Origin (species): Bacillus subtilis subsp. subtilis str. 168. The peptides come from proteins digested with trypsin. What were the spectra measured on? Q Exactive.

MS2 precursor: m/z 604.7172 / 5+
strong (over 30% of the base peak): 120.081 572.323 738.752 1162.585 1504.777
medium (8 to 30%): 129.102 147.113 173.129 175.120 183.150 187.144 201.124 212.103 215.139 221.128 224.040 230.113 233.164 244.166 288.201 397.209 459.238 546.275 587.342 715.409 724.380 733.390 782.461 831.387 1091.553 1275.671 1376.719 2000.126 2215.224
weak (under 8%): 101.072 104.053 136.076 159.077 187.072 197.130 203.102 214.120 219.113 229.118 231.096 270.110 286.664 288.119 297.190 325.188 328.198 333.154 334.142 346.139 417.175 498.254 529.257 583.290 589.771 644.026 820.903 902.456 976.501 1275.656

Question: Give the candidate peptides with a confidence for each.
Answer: KAQMLPLADTFADIGATIADNFQTNKPK [0.99]

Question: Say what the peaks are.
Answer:
- y1 +K, 147.113
- y2 +P, 244.166
- y6, 715.409
- y9 +DNF, 1091.553
- y9^2+, 546.275
- y10 +A, 1162.585
- y11 +I, 1275.671
- y12 +T, 1376.719
- y13^2+ +A, 724.380
- y14 +G, 1504.777
- b3 +KAQ, 328.198
- b4 +M, 459.238
- b5 +L, 572.323
- b5^2+, 286.664
- b7 +PL, 782.461
- y1-H2O, 129.102
- int AD-CO, 159.077
- int AD, 187.072
- int TI-CO, 187.144
- int TI-H2O, 197.130
- int DI-CO, 201.124
- int QT-H2O, 212.103
- int TI, 215.139
- int FA, 219.113
- int DI, 229.118
- int QT, 230.113
- int ADT-H2O, 270.110
- int ADT, 288.119
- int FAD, 334.142
- int PLAD, 397.209
- int PLADT, 498.254
- imm(Q), 101.072
- imm(M), 104.053
- imm(F), 120.081

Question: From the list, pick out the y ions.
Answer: y1, y2, y6, y9, y10, y11, y12, y13 and y14.

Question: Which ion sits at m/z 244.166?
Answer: That's y2 at m/z 244.166, in other words the last 2 residues (PK), charge 1+.

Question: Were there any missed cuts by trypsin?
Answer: Yes; the enzyme missed 1, after K1.